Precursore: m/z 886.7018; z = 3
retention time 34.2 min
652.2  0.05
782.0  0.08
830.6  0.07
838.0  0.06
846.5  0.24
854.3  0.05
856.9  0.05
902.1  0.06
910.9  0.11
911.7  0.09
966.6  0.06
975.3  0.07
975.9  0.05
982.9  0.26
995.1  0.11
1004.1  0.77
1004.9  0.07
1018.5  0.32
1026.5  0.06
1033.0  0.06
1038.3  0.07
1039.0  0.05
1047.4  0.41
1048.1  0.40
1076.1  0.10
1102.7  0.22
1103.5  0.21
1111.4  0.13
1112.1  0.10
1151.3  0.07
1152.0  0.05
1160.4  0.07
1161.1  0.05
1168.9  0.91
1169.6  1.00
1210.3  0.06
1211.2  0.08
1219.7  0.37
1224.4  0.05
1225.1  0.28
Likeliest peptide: [+57.0215]-YTDQSGEEEEDYESEEQLQHR, 80%
Ion assignments: 652.2 = b5, 782.0 = y12²⁺, 846.5 = y13²⁺, 910.9 = y14²⁺, 995.1 = y16-H2O²⁺, 1004.1 = y16²⁺, 1026.5 = y8, 1047.4 = y17²⁺, 1102.7 = y18-H2O²⁺, 1111.4 = y18²⁺, 1168.9 = y19²⁺, 1219.7 = y20²⁺

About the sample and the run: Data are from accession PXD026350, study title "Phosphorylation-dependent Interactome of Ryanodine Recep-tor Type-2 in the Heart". The biological material was derived from Mus musculus. The peptides result from digestion with trypsin. Fragmentation was carried out by CID, with LTQ Orbitrap Discovery as the instrument. Fragment m/z values are accurate only to about 0.5.